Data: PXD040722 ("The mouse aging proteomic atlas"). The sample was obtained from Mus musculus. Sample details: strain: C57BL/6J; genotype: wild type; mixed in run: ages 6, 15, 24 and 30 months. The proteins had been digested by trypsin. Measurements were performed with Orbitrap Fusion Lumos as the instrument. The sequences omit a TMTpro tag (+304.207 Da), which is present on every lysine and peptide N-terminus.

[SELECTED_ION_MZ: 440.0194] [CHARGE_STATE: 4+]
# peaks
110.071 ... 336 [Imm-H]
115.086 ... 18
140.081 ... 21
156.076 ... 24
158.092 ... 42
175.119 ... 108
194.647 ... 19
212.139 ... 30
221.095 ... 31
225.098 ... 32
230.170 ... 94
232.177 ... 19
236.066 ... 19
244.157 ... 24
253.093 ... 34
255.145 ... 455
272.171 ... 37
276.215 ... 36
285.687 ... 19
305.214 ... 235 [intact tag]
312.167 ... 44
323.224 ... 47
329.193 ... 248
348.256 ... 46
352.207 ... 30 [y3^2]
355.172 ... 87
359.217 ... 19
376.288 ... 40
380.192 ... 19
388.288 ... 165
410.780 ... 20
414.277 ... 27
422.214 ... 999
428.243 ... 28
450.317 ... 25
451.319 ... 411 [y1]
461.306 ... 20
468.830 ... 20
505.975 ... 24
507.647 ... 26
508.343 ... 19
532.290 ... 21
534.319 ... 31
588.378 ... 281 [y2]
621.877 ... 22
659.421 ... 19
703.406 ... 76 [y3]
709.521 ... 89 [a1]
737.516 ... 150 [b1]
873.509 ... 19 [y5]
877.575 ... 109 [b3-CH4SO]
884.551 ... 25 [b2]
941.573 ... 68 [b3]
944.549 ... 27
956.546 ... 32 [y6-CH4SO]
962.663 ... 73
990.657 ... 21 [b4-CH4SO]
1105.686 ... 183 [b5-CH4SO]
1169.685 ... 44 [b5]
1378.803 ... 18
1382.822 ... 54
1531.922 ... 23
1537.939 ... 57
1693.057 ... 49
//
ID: KM[Oxidation]GIDHK
P(correct): 99%
Modifications: oxidation on M2
Formula: C59[13C]21H136N14[15N]6O20S
Theoretical neutral mass: 1756.0487 Da
Precursor mass error: -0.1 ppm
Share of listed intensity explained: 38%
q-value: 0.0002
Taxon: Mus musculus
Order taken from the database: none